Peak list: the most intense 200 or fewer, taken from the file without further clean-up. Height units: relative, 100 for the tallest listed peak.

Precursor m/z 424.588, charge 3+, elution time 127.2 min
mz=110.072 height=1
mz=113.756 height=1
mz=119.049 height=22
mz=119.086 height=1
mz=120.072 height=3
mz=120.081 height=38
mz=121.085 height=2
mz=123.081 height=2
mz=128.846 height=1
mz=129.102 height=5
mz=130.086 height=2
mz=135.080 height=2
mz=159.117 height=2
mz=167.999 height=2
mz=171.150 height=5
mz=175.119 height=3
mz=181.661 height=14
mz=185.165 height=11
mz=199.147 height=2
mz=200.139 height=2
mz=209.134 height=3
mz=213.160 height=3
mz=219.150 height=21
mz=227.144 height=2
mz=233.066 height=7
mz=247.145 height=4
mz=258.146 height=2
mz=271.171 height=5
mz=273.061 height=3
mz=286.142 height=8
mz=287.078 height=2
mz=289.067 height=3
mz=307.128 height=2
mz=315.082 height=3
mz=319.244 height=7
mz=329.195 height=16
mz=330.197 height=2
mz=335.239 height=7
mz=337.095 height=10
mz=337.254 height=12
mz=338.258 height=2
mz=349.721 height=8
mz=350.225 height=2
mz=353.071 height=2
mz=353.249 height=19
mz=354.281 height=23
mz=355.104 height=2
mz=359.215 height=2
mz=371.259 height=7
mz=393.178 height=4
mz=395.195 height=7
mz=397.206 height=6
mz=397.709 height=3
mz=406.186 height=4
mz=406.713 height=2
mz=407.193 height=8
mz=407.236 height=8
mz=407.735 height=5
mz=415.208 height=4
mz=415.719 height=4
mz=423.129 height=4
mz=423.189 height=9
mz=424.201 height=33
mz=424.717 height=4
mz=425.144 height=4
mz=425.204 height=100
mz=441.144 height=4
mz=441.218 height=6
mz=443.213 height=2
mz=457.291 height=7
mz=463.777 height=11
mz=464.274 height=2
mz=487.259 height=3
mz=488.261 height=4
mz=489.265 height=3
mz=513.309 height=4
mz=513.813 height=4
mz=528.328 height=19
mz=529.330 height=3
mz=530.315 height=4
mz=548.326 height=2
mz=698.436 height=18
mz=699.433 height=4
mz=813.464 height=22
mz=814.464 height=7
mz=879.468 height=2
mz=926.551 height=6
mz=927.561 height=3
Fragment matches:
y1 175.119
y3 329.195
y4 457.291
y5 528.328
y7 698.436
y7++ 349.721
y8 813.464
y8++ 407.236
y9 926.551
y9++ 463.777
y10++ 513.309
b2 247.145
a2 219.150
internal LDG 286.142
immonium F 120.081
immonium F isotope 121.085
y3 isotope 330.197
y7++ isotope 350.225
y8++ isotope 407.735
y9++ isotope 464.274
y10++ isotope 513.813
y5 isotope 529.330
y7 isotope 699.433
y8 isotope 814.464
y9 isotope 927.561
Potential peptides:
- FVVLDGLAKPGR	0.99
Mods: none | Chemical formula: C59H98N16O15 | Calculated monoisotopic mass: 1270.7398 Da | Cleavages seen: 8 of 11 | From protein: 3-dehydroquinate synthase (aroB, P9WPX9) | Measured neutral mass: 1270.742 Da

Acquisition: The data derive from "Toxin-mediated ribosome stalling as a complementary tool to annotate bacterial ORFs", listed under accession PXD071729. The specimen is from Mycobacterium tuberculosis H37Rv. The peptides result from digestion with trypsin. The instrument in this experiment was Orbitrap Eclipse.